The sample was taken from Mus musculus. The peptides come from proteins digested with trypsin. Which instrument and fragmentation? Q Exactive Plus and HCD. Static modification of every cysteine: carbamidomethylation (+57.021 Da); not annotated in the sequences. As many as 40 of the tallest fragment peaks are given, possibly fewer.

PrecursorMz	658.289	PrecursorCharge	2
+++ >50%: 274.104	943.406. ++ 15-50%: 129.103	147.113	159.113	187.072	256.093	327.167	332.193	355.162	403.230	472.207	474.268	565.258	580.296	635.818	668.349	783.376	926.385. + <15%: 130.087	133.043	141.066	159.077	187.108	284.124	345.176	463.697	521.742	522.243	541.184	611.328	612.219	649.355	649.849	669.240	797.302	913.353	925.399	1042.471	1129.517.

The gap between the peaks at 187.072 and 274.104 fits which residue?
The spacing comes out at 87.032. That corresponds to serine (S), residue mass 87.032.

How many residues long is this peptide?
Length: 13 residues.

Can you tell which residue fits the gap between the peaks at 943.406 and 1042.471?
Between the peaks lies a gap of 99.065, matching valine (V), for which the residue mass is 99.068.

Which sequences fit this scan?
ADSVCDGHAAGQK
How sure: 99%

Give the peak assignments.
| m/z | ion |
|---|---|
| 943.406 | y9 |
| 274.104 | b3 |
| 256.093 | b3-H2O |
| 668.349 | y7 |
| 783.376 | y8 |
| 187.072 | b2 |
| 472.207 | y9(2+) |
| 159.113 | int(SV-CO) |
| 474.268 | y5 |
| 129.103 | y1-H2O |
| 403.230 | y4 |
| 332.193 | y3 |
| 147.113 | y1 |
| 565.258 | y11(2+) |
| 355.162 | b4-H2O |
| 926.385 | y9-NH3 |
| 1042.471 | y10 |
| 130.087 | y1-NH3 |
| 522.243 | y10(2+) isotope |
| 159.077 | a2 |
| 611.328 | y6 |
| 1129.517 | y11 |
| 133.043 | imm C(cam) |
| 925.399 | y9-H2O |
| 521.742 | y10(2+) |
| 187.108 | int(SV) |
| 913.353 | b9 |
| 463.697 | y9-NH3(2+) |

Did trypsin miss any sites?
Zero missed sites.

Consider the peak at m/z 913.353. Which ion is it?
The peak at m/z 913.353 is b9: the first 9 residues (ADSVCDGHA), charge 1+.

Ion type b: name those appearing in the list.
b2, b3 and b9.